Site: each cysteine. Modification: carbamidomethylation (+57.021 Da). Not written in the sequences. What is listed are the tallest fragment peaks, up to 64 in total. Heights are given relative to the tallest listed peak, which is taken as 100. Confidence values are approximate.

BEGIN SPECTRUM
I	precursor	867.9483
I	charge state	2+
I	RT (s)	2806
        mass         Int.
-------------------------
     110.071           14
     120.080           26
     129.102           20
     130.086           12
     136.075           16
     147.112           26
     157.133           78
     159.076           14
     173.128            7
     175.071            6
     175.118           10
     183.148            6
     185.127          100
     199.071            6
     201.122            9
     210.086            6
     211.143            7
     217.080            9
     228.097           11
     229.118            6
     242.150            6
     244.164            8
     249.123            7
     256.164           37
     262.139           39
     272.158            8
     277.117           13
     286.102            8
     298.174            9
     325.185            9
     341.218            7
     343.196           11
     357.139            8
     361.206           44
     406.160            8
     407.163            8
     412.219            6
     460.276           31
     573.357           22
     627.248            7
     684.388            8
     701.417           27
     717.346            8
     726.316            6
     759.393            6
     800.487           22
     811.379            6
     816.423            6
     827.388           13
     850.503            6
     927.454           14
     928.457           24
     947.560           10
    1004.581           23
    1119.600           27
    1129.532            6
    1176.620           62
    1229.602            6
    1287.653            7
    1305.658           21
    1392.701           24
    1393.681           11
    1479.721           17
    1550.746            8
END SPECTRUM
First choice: ALASSEGN(deam)GFVQLVVDK
Conf.: probable, 90%
Molecular formula: C76H123N19O27
Calculated mass: 1733.8836 Da
Precursor mass error: -0.9 ppm
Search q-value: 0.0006
Measured neutral mass: 1733.882 Da
Stretches of unproven order: A1-L2
Assigned peaks: 147.112 y1, 262.139 y2, 361.206 y3, 460.276 y4, 573.357 y5, 701.417 y6, 800.487 y7, 947.560 y8, 1004.581 y9, 1119.600 y10, 1176.620 y11, 1305.658 y12, 1392.701 y13, 1479.721 y14, 1550.746 y15, 185.127 b2, 256.164 b3, 343.196 b4, 129.102 y1-H2O, 130.086 y1-NH3, 684.388 y6-NH3, 1287.653 y12-H2O, 325.185 b4-H2O, 412.219 b5-H2O, 157.133 a2, 159.076 internal AS, 175.071 internal SS, 199.071 internal SE-H2O, 217.080 internal SE, 242.150 internal QL, 272.158 internal LAS, 341.218 internal VQL, 120.080 F immonium

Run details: Enzymatic digestion was performed using trypsin. How were the spectra acquired? On Orbitrap Exploris 480, using HCD.